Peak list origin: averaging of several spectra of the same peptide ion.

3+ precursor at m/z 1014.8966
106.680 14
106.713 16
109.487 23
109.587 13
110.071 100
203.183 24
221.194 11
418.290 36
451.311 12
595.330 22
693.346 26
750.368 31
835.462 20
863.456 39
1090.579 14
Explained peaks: imm H 110.071, b1 418.290, y1 451.311, b3 693.346, b4 750.368, y5 835.462, b5 863.456, b7 1090.579
Call: (+304.21)-IC(+57.02)DGILNVLEAHLIPSASPAESK(+304.21)
Reliability: strong, 90%
Modified residues: an iTRAQ 8-plex tag on the N-terminus, carbamidomethylation on C2 and an iTRAQ 8-plex tag on K23
Molecular formula: C120[13C]14H224N34[15N]2O41S
Backbone bonds with an ion: 7 of 22
From protein: 14-3-3-like protein GF14 psi (GRF3, P42644)
Protein positions: 98-120
Organism: Arabidopsis thaliana
Order taken from the database: C2-D3, L6-N7, V8-S18, P19-S22

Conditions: Species sampled: Arabidopsis thaliana. Fragmentation | HCD.